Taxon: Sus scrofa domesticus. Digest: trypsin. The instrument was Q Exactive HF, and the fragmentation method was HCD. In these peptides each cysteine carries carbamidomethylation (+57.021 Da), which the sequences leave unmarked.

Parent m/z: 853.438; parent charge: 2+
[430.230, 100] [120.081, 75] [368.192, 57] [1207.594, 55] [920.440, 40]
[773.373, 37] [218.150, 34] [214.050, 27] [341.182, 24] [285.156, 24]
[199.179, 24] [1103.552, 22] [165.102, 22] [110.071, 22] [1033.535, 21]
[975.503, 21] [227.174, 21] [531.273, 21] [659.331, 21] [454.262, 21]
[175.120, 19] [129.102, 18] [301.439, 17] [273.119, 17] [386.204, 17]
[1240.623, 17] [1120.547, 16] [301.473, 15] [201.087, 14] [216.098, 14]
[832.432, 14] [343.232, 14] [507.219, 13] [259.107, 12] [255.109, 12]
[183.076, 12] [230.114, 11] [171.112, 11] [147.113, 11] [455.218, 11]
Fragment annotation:
ion	m/z
y(4)	430.230
imm. F	120.081
b(4)-H2O	368.192
y(13)	1207.594
y(10)	920.440
y(9)	773.373
y(2)	218.150
b(3)	285.156
y(12)-NH3	1103.552
y(11)	1033.535
y(5)	531.273
y(7)	659.331
y(1)-H2O	129.102
GNT internal	273.119
b(4)	386.204
y(12)	1120.547
NT internal	216.098
GNT-H2O internal	255.109
GAT internal	230.114
b(2)	171.112
y(1)	147.113
Putative IDs:
1. LGNTISSLFGGGATPDAK	99%
Modifications: none
Theoretical neutral mass: 1704.8683 Da
Matched intensity: 65%
Bond coverage: 13 of 17
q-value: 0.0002
Order taken from the database: L1-G2, G12-A13, P15-D16